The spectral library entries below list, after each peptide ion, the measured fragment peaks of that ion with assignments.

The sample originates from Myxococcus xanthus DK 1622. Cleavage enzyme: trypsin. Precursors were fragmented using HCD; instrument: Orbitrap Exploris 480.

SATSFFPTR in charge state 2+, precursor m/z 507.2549
260.125=154 = b3, 262.119=60, 267.150=81, 270.108=171, 287.150=104
288.204=81, 300.158=251, 301.651=66, 311.136=101, 318.144=185 = internal-TSF-H2O
322.188=96, 329.146=104 = b4-H2O, 333.192=293, 336.158=61 = internal-TSF, 341.186=64
343.693=62, 356.194=149 = y3-NH3, 362.175=58, 363.198=79, 373.220=827 = y3
392.868=82, 397.208=94, 402.981=60, 410.216=136, 419.216=186 = y7-H2O²⁺
428.194=81, 454.736=96 = y8-H2O²⁺, 458.205=75, 462.266=74, 471.266=99
471.764=128, 476.217=64 = b5-H2O, 480.242=75, 489.256=114, 498.264=146
498.759=71, 514.304=64, 520.288=999 = y4, 541.354=59, 557.308=123
602.293=711, 609.339=177, 621.298=75, 642.362=182, 644.370=99
661.342=78, 665.317=67, 667.357=908 = y5, 672.448=92, 691.380=139
715.384=194, 752.352=134, 754.388=954 = y6, 757.418=99, 771.524=155
786.451=268, 804.463=257, 808.412=90, 826.416=66, 844.421=242
855.436=698 = y7, 884.615=72, 915.455=255, 1000.526=127
ID confidence: very high

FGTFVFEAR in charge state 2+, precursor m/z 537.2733
250.126=22, 260.139=150, 261.123=33, 262.118=42, 277.117=22 = internal-FE
278.151=36 = a3, 281.053=24, 282.052=23, 288.134=270 = b3-H2O, 288.202=21
299.062=18, 300.063=27, 302.186=19, 306.144=233 = b3, 311.174=20 = y5²⁺
320.124=24, 330.180=50, 348.195=17, 359.209=16, 360.191=23
375.199=137 = y3, 376.196=28 = y6-NH3²⁺, 384.706=28 = y6²⁺, 387.202=41, 389.193=41
391.176=16, 405.212=27 = internal-GTFV, 407.208=156, 408.204=29, 409.188=18
416.039=20, 425.219=51 = a4, 426.223=140 = y7-H2O²⁺, 435.201=73 = b4-H2O, 442.221=31
453.213=37 = b4, 454.735=209 = y8-H2O²⁺, 493.734=95, 505.244=32 = y4-NH3, 506.265=67
506.757=25, 514.299=50, 519.742=17, 522.267=975 = y4, 524.289=36
528.270=99 = precursor-H2O²⁺, 534.269=52 = b5-H2O, 580.848=25, 620.350=24, 621.335=999 = y5
656.382=16, 677.359=37, 692.357=18, 698.416=22, 735.381=41
768.403=652 = y6, 824.428=85, 848.462=74, 851.438=16 = y7-H2O, 869.451=258 = y7
908.458=80 = y8-H2O, 926.472=459 = y8, 950.560=21, 977.505=42
ID confidence: very high

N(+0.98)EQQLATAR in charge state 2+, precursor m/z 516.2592
253.093=30, 257.126=121 = internal-QQ, 258.110=35 = internal-EQ, 262.104=104, 268.168=32
337.115=33, 347.204=462 = y3, 353.183=100, 355.127=73 = b3-H2O, 356.194=33
358.732=38, 368.151=31, 370.205=32, 373.136=220 = b3, 376.708=121
385.219=518 = y7-H2O²⁺, 390.165=70, 394.227=62 = y7²⁺, 394.733=98, 400.232=49 = y4-H2O
401.218=38 = y4-NH3, 414.251=31, 418.241=999 = y4, 424.225=39, 438.733=32
450.246=48, 459.253=48, 467.245=33, 471.772=44, 472.214=31
481.729=35, 484.170=37 = b4-NH3, 488.264=255, 498.227=48, 498.761=32
501.196=92 = b4, 507.255=58 = precursor-H2O²⁺, 507.755=60 = precursor-H2O²⁺ M+1, 509.587=32, 531.326=946 = y5
545.343=46, 588.365=71, 590.312=34, 597.255=42 = b5-NH3, 614.282=56 = b5
641.371=32 = y6-H2O, 642.364=147 = y6-NH3, 659.385=744 = y6, 698.350=37, 707.354=58
708.339=33, 711.387=67, 717.418=38, 718.416=67, 753.392=49
765.388=51, 770.418=269 = y7-NH3, 770.590=35, 773.382=78, 787.444=411 = y7
831.503=186, 886.463=38, 893.448=37, 916.488=77 = y8
ID confidence: very high